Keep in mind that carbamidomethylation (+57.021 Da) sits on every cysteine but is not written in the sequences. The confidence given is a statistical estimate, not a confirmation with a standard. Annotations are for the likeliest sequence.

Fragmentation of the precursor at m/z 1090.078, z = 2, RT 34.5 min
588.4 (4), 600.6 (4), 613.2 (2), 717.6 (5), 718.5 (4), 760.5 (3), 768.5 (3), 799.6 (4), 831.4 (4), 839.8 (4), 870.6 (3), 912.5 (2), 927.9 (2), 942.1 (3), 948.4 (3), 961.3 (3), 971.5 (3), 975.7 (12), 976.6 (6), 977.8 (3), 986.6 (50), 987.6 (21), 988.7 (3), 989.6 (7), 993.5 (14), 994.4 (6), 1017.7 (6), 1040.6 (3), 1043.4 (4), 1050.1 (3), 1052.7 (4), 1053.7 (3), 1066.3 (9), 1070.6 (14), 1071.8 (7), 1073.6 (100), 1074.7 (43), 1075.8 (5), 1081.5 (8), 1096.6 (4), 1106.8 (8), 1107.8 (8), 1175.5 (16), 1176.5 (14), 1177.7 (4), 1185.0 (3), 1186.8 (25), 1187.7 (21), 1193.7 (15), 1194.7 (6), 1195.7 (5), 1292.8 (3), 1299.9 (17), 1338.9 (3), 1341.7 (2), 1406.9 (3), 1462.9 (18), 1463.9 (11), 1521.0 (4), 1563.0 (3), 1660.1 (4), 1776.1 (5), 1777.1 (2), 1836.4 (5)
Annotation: 588.4 -> y6+ | 760.5 -> y8+ | 975.7 -> b10-H2O+ | 976.6 -> b10-H2O+ iso1 | 986.6 -> y10+ | 987.6 -> y10+ iso1 | 993.5 -> b10+ | 994.4 -> b10+ iso1 | 1073.6 -> y11+ | 1074.7 -> y11+ iso1 | 1186.8 -> y12+ | 1187.7 -> y12+ iso1 | 1193.7 -> b12+ | 1194.7 -> b12+ iso1 | 1299.9 -> y13+ | 1462.9 -> y14+ | 1463.9 -> y14+ iso1
Assignment: SGTVSADVYLLSPETAAISAVK (confidence 0.90)
Calculated monoisotopic mass: 2178.1420 Da | Matched intensity: 62%

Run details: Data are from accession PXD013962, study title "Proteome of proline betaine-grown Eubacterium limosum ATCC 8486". Taxon: Eubacterium limosum. Anaerobic cultures harvested at OD600 0.45; cryogrinding, RIPA and urea/thiourea lysis, TCA precipitation, trypsin digestion; 2D LC (high-pH C18, 8 fractions, then low-pH C18) on Orbitrap Fusion with CID/ETD ion-trap MS2. Digestion enzyme: trypsin. What were the spectra measured on? Orbitrap Fusion. MS2 resolution: low (0.5 m/z tolerance).